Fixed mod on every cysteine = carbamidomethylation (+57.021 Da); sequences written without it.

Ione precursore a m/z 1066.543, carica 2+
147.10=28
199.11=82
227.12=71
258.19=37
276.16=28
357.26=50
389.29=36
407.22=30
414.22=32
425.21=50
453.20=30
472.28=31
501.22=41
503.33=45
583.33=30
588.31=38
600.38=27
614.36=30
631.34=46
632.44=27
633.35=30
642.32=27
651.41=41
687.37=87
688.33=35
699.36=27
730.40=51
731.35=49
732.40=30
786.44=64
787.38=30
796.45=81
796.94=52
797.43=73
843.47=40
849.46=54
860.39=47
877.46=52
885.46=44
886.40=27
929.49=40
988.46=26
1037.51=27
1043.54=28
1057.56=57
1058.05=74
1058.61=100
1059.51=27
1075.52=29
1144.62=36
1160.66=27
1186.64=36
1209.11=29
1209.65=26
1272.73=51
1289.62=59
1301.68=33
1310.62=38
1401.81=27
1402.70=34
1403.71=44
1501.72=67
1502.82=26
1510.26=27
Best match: KLDSTGEEQATEIVQNIEK (0.99)
Modified residues: none
Elemental formula: C89H150N24O36
Calculated mass: 2131.0645 Da
Intensity explained: 30%
Cleavages seen: 13 of 18
Protein: Uncharacterized protein (Nmar_0999, A9A3G3)
What each peak is: 147.10 = y1, 276.16 = y2, 357.26 = b3, 389.29 = y3, 503.33 = y4, 631.34 = y5, 730.40 = y6, 843.47 = y7, 860.39 = b8, 988.46 = b9, 1057.56 = parent-H2O^2, 1059.51 = b10, 1144.62 = y10, 1160.66 = b11, 1272.73 = y11, 1289.62 = b12, 1401.81 = y12, 1402.70 = b13, 1501.72 = b14, 1502.82 = b14 13C

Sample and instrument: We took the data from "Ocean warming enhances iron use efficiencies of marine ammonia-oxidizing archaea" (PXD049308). Organism of origin: Nitrosopumilus maritimus SCM1. Sample details: strain: SCM1; material: whole cells; medium: trace metal clean medium with 1 mM ammonia. Proteolysis: trypsin. The mass spectrometer used for acquisition was Orbitrap Fusion. The fragment scans are low resolution (about ±0.5 m/z).